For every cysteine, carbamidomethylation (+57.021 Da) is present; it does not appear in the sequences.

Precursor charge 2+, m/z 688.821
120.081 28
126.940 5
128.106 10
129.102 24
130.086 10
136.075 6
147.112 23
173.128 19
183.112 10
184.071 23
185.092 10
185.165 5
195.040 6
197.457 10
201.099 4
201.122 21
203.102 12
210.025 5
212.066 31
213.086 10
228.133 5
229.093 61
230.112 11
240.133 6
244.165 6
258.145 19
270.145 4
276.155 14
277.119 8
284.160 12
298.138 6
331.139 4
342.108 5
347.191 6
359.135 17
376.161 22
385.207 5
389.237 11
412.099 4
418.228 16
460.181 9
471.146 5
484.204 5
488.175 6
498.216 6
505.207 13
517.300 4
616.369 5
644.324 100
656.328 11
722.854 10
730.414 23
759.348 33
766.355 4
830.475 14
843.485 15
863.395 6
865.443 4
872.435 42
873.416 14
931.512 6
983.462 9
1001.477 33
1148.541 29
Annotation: 120.081 -> F immonium, 129.102 -> y1-H2O, 130.086 -> y1-NH3, 147.112 -> y1, 185.092 -> internal DP-CO, 201.099 -> a2, 212.066 -> b2-NH3, 213.086 -> internal DP, 229.093 -> b2, 258.145 -> y2-H2O, 276.155 -> y2, 277.119 -> internal FE, 298.138 -> internal PEA, 347.191 -> y3, 359.135 -> b3-NH3, 376.161 -> b3, 418.228 -> y4, 488.175 -> b4-NH3, 498.216 -> internal PEAAE, 505.207 -> b4, 644.324 -> y6, 759.348 -> y7, 872.435 -> y8, 983.462 -> y9-H2O, 1001.477 -> y9, 1148.541 -> y10
Possible sequences:
* NNFEIDPEAAEK 0.99
Theoretical neutral mass: 1375.6256 Da; Matched intensity: 63%; Bond coverage: 9 of 11; Protein: Vesicle-fusing ATPase (NSF, A0A2B4SM38); Organism: Stylophora pistillata; Observed mass: 1375.627 Da; Residues the ladder does not order: P7-E8

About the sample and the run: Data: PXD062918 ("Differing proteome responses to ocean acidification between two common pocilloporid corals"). Species of origin: Stylophora pistillata. The study asks how two pocilloporid corals, Stylophora pistillata and Pocillopora damicornis, adjust their proteomes to ocean acidification. Colonies were kept for about two months in seawater at control (~480 ppm), moderate (~940 ppm) or high (~2800 ppm) pCO2, and whole-body tissue was analysed by label-free quantitative proteomics with three or more replicates per species and treatment. Recorded for this sample: material: whole body tissue; treatment: seawater pCO2 ~940 ppm; time: 62 days; medium: seawater at 28 C; method: Q Exactive HF, label-free. Digestion protease: trypsin. The method of fragmentation was HCD.